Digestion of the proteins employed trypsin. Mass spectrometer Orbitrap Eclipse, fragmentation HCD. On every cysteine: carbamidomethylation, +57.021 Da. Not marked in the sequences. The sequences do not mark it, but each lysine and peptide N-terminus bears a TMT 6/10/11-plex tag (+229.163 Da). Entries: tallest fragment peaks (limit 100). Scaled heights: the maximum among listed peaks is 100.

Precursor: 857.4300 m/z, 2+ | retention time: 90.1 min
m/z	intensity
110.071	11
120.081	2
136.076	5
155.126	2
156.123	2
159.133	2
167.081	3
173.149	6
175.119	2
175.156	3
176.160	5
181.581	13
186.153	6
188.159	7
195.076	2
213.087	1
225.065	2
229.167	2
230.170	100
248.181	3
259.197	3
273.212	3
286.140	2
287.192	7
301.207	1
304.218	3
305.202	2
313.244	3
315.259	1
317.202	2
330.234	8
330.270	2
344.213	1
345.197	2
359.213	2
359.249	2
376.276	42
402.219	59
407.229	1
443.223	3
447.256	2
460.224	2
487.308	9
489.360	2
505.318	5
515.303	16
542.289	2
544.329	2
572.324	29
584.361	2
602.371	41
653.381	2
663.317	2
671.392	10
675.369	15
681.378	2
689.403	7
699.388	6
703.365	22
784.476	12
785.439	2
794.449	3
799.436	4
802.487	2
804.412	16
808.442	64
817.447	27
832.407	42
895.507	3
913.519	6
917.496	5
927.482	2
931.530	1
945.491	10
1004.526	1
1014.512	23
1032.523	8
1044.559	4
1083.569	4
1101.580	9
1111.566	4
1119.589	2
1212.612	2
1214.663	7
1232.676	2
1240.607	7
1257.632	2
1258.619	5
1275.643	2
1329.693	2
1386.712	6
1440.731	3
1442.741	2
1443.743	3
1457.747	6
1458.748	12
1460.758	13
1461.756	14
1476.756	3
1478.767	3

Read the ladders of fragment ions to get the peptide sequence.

The precursor, m/z 857.4300 with charge state 2+, has neutral mass 1712.845 Da.

For the y series, read from the C-terminus and start from water plus a proton (19.018):
y1 376.276: +357.258 = K(+229.16)
y2 505.318: +129.042 = E
y3 602.371: +97.053 = P
Step from the last y ion to MH+: 1111.48 = an unresolved gap

b ladder, starting at 1.007 for a proton, read from the N-terminus:
b1 287.192: +286.185 = G with the terminal +229.16
b2 402.219: +115.027 = D
b3 515.303: +113.084 = L/I
b4 572.324: +57.021 = G
b5 703.365: +131.041 = M
b6 832.407: +129.042 = E
b7 945.491: +113.084 = L/I

Given the precursor mass, the b ion at 945.491 and the y ion at 602.371 break bonds that are 167.00 apart: S(+79.97)

Peptide: GDLGMEIS[+79.9663]PEK | calculated mass: 1712.846 Da. The masses do not tell L from I, so that choice is not read from the ladders.

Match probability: 99%
Peak identities: y1 +K 376.28, y2 +E 505.32, y3 +P 602.37, b1 +G 287.19, b2 +D 402.22, b3 +L 515.30, b4 +G 572.32, b5 +M 703.37, b6 +E 832.41, b7 +I 945.49, y1-NH3 359.25, y3-H2O 584.36, y4-H3PO4 671.39, y5-H3PO4 784.48, y6-H3PO4 913.52, y7-H3PO4 1044.56, y8-H3PO4 1101.58, y9-H3PO4 1214.66, y10-H3PO4 1329.69, b7-H2O 927.48, b8-H3PO4 1014.51, b9-H3PO4 1111.57, b10-H3PO4 1240.61, a1 259.20, a3 487.31, a4 544.33, a5 675.37, a6 804.41, a7 917.50, prec-H3PO4^2 808.44, int. DLG 286.14, tag ion 230.17